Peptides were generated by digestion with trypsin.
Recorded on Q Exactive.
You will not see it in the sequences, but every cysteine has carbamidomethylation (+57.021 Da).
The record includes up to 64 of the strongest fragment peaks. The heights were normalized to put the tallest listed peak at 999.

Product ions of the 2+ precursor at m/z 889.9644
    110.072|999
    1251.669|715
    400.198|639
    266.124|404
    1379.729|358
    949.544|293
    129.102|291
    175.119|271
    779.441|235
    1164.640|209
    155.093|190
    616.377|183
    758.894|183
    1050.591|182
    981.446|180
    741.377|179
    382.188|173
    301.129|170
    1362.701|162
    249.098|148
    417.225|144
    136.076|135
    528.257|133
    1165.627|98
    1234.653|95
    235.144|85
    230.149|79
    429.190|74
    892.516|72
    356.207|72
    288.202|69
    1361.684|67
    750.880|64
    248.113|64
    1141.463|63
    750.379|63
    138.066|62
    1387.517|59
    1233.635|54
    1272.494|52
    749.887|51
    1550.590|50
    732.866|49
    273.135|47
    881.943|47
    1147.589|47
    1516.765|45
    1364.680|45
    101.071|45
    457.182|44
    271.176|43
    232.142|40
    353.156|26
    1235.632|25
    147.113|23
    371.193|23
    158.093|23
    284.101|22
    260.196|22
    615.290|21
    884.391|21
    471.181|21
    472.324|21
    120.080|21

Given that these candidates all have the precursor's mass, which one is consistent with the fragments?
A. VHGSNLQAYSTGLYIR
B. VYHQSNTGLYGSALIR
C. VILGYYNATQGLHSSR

(B)
How many b and y ions does each candidate match? 2 for A, 15 for B and 1 for C.

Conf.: high
Peaks accounted for: 175.119 y1+, 288.202 y2+, 472.324 y4+, 616.377 y6+, 779.441 y7+, 892.516 y8+, 949.544 y9+, 1050.591 y10+, 1164.640 y11+, 1251.669 y12+, 1379.729 y13+, 758.894 y14++, 400.198 b3+, 528.257 b4+, 615.290 b5+, 158.093 y1-NH3+, 271.176 y2-NH3+, 1234.653 y12-NH3+, 1362.701 y13-NH3+, 749.887 y14-H2O++, 750.379 y14-NH3++, 382.188 b3-H2O+, 235.144 a2+, 266.124 internal HQ, 273.135 internal YH-CO, 301.129 internal YH, 353.156 internal HQS, 429.190 internal YHQ, 101.071 immonium Q, 110.072 immonium H, 136.076 immonium Y, 750.880 y14-NH3++ isotope